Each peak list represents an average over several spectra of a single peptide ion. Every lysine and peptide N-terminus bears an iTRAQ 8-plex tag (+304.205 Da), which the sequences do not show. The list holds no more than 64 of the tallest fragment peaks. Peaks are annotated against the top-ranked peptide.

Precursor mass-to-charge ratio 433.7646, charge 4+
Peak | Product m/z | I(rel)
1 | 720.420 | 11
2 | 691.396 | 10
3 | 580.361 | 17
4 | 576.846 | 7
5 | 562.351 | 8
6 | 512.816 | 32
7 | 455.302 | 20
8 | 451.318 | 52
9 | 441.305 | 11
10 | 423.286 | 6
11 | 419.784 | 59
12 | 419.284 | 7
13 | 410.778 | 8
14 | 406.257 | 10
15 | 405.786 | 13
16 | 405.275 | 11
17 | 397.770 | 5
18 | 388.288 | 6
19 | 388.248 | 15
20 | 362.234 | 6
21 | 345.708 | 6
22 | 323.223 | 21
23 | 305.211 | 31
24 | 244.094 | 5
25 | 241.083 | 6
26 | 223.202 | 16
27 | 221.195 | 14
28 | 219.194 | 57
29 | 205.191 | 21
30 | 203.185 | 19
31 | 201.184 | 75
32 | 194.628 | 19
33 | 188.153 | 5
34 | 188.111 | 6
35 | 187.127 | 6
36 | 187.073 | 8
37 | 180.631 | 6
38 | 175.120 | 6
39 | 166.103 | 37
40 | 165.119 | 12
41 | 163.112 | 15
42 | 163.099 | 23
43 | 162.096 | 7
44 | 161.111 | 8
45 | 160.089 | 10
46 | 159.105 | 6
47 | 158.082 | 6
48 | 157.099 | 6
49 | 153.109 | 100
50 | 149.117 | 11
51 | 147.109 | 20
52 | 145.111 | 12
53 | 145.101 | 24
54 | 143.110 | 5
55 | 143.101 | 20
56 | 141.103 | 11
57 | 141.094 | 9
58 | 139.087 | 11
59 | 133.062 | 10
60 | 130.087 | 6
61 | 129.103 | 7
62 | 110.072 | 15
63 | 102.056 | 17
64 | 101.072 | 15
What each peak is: y1 +K (451.32); y2 +E (580.36); b1 +T (406.26); b2++ +K (419.78); b3++ +A (455.30); b4++ +D (512.82); b5++ +Q (576.85); y2-H2O (562.35); y3-NH3 (691.40); y3-H2O++ (345.71); b2-H2O++ (410.78); imm(Q) (101.07); imm(E) (102.06); whole tag (305.21)
Candidate: TKADQEK
ID confidence: very strong, 99%
Share of listed intensity explained: 28% | Bond coverage: 6 of 6

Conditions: Organism(s): Escherichia coli. Ion dissociation was performed by HCD.